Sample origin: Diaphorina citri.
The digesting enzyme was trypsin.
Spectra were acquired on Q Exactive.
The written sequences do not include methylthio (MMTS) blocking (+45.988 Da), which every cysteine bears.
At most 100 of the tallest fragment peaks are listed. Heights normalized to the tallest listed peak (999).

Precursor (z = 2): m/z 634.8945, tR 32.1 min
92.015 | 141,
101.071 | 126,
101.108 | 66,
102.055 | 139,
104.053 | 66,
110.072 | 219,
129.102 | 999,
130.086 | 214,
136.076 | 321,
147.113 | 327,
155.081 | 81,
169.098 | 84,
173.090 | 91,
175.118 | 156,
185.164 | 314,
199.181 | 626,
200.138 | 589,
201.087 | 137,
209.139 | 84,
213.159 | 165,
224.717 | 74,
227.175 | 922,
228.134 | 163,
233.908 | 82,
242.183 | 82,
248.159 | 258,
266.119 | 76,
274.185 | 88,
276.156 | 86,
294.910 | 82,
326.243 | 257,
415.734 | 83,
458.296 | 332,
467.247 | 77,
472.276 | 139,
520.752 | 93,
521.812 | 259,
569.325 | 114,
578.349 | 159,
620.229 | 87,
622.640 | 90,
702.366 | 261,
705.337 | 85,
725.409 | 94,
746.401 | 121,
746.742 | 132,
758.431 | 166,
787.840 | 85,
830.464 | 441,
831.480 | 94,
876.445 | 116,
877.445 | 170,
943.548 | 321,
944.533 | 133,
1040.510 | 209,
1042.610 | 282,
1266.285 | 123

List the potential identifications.
1. ILVIKDEPLTK (0.99)

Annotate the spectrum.
immonium K: 101.108
immonium E: 102.055
y1-H2O: 129.102
y1-NH3: 130.086
y1: 147.113
int. LV-CO: 185.164
a2: 199.181
int. LV: 213.159
b2: 227.175
y2: 248.159
b3: 326.243
y7++: 415.734
y4: 458.296
y8++: 472.276
y9++: 521.812
y5-H2O: 569.325
y10++: 578.349
y6: 702.366
y7: 830.464
y8: 943.548
y9: 1042.610

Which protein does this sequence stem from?
10 kDa heat shock protein, mitochondrial (LOC103505344, A0A1S4E6N7), residues 23 to 33 (shared; other genes: 1).

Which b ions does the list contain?
b2 and b3.